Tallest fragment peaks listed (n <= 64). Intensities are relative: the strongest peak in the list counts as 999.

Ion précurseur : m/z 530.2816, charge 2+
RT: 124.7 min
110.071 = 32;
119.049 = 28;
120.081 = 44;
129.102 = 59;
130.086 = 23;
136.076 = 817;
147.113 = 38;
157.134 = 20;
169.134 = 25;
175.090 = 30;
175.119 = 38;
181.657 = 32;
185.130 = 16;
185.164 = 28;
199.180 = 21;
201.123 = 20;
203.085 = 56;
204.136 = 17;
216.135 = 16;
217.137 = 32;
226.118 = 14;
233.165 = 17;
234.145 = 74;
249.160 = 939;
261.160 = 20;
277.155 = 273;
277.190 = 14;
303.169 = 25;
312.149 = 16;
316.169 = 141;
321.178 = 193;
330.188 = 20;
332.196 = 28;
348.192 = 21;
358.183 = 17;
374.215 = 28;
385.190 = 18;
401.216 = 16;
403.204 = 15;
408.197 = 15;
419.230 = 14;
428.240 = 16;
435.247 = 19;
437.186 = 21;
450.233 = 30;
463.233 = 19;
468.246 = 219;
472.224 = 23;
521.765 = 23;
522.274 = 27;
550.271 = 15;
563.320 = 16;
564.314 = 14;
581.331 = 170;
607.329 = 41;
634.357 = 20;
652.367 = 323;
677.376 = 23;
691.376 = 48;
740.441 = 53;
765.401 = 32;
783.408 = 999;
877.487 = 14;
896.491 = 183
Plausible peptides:
1. YLMALFSSK | confident, 99%
Mods: none | Formula: C50H78N10O13S | Monoisotopic mass: 1058.5471 Da | Error: +1.5 ppm | Intensity explained: 86% | Bond coverage: 8 of 8 | Organism: Mycobacterium tuberculosis
Assigned peaks: 120.081 immonium F | 129.102 y1-H2O | 130.086 y1-NH3 | 136.076 immonium Y | 147.113 y1 | 157.134 internal AL-CO | 175.090 internal MA-CO | 185.130 internal AL | 203.085 internal MA | 216.135 y2-H2O | 233.165 internal LF-CO | 234.145 y2 | 249.160 a2 | 261.160 internal LF | 277.155 b2 | 303.169 y3-H2O | 316.169 internal LMA | 321.178 y3 | 332.196 internal ALF | 348.192 internal LFS | 408.197 b3 | 419.230 internal ALFS | 450.233 y4-H2O | 468.246 y4 | 521.765 prec-NH3++ | 563.320 y5-H2O | 581.331 y5 | 634.357 y6-H2O | 652.367 y6 | 765.401 y7-H2O | 783.408 y7 | 896.491 y8

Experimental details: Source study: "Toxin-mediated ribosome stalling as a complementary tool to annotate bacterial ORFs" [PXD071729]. Species sampled: Mycobacterium tuberculosis H37Rv. Digestion protease: trypsin. Instrument: Orbitrap Eclipse.